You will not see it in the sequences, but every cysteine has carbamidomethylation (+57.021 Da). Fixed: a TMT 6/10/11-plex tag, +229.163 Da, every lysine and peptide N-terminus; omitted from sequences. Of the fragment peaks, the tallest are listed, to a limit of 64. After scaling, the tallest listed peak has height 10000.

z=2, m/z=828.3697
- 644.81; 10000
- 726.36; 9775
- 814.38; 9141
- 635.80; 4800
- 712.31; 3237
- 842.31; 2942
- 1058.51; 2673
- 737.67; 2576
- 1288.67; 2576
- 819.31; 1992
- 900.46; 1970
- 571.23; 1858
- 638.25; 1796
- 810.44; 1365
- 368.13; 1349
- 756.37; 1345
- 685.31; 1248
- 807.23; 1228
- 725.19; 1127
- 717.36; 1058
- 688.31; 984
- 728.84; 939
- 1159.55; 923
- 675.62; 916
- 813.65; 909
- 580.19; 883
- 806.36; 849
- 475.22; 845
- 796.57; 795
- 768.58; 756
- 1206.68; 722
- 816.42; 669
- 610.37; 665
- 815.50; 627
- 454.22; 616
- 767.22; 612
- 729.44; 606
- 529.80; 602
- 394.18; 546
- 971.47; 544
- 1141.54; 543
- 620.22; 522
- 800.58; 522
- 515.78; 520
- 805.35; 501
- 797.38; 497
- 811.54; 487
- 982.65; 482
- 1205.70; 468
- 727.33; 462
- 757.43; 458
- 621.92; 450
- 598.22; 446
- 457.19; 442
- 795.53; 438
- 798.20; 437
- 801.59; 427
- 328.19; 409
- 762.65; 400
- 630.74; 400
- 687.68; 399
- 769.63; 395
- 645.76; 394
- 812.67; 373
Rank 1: SHCAEPFTEYW
Posterior probability: 99%
Also possible: -
Modified residues: only the fixed ones; Molecular formula: C73[13C]4H103N16[15N]O22S; Calculated mass: 1654.7289 Da; Error: -2.4 ppm; Share of listed intensity explained: 57%; Bonds covered: 7 of 10; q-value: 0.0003; Source protein: NADH dehydrogenase [ubiquinone] 1 alpha subcomplex subunit 8 (Ndufa8, F7EXQ7); Protein's organism: Rattus norvegicus; Measured neutral mass: 1654.725 Da; Termini: one end was not made by the enzyme; Order not shown by the fragments: S1-H2, C3-A4, P6-F7
Fragment assignments: y2+ = 368.13; b2+ = 454.22; y4-H2O+ or b8++ = 580.19; y4+ = 598.22; b9-H2O++ = 635.80; b9++ = 644.81; b4+ = 685.31; b10++ = 726.36; b5+ = 814.38; b5+ M+1 = 815.50; parent-H2O++ = 819.31; y6+ = 842.31; y7+ = 971.47; b7+ = 1058.51; b8-H2O+ = 1141.54; b8+ = 1159.55; b9+ = 1288.67

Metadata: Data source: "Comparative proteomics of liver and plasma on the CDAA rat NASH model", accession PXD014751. organism=Rattus norvegicus. Experimental condition: strain: Han Wistar (RjHan:WI); time: 12 weeks on diet; diet: CDAA and CSAA animals mixed in one TMT plex. Proteins were proteolysed with trypsin. The instrument in this experiment was Orbitrap Fusion Lumos; ions were fragmented by CID. Fragment masses are of low resolution, good to about 0.5 m/z.